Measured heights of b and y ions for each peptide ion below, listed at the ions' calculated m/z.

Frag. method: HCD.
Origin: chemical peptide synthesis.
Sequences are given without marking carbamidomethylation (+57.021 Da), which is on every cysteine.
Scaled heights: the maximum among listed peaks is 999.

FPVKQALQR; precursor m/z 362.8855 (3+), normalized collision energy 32
175.119,300(y1+) 208.634,20(y3++) 245.128,50(b2+) 303.178,460(y2+) 308.182,100(y5++) 344.197,20(b3+) 372.230,400(y6++) 416.262,350(y3+) 421.764,140(y7++) 470.290,160(y8++)
487.299,689(y4+) 600.350,20(b5+) 615.357,999(y5+) 743.452,779(y6+) 842.521,200(y7+)

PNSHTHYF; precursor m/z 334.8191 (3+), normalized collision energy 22
166.086,999(y1+) 212.103,130(b2+) 218.601,150(b4++) 299.135,50(b3+) 329.150,809(y2+) 337.654,999(b6++) 396.177,290(y6++) 419.186,450(b7++) 436.194,60(b4+) 453.199,539(y7++)
537.242,120(b5+) 567.256,90(y4+) 674.300,290(b6+)

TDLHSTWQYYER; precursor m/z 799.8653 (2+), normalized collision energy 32
175.119,180(y1+) 217.082,160(b2+) 304.162,60(y2+) 467.225,210(y3+) 554.257,70(b5+) 630.288,90(y4+) 635.286,340(y9++) 691.828,120(y10++) 758.347,110(y5+) 944.426,240(y6+)
969.442,30(b8+) 1045.474,400(y7+) 1132.506,999(y8+) 1269.565,150(y9+)

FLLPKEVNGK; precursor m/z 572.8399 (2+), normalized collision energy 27
147.113,40(y1+) 204.134,30(y2+) 261.160,789(b2+) 318.177,30(y3+) 337.695,10(y6++) 374.244,110(b3+) 386.222,260(y7++) 417.246,30(y4+) 442.764,480(y8++) 499.306,70(y9++)
546.288,40(y5+) 674.383,60(y6+) 728.434,20(b6+) 771.436,999(y7+) 827.503,10(b7+) 884.520,250(y8+) 941.545,20(b8+) 997.604,20(y9+)

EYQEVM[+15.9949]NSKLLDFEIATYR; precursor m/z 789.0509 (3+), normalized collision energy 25
175.119,90(y1+) 293.113,160(b2+) 312.179,30(y5++) 338.182,100(y2+) 376.701,10(y6++) 421.172,130(b3+) 439.230,300(y3+) 450.235,50(y7++) 507.748,10(y8++) 510.267,809(y4+)
550.214,130(b4+) 563.248,50(b9++) 564.290,20(y9++) 619.790,70(b10++) 623.351,849(y5+) 649.283,70(b5+) 676.332,30(b11++) 684.880,110(y11++) 728.396,110(y12++) 733.845,90(b12++)
752.394,569(y6+) 785.417,240(y13++) 796.318,30(b6+) 807.379,30(b13++) 858.935,859(y14++) 871.901,50(b14++) 899.462,599(y7+) 908.469,619(y15++) 910.361,20(b7+) 928.443,10(b15++)
972.990,829(y16++) 997.393,30(b8+) 1014.489,999(y8+) 1037.020,460(y17++) 1118.551,20(y18++) 1125.488,30(b9+) 1127.573,330(y9+) 1238.572,70(b10+) 1240.657,180(y10+) 1351.656,20(b11+)
1368.752,30(y11+) 1455.784,10(y12+) 1466.683,30(b12+)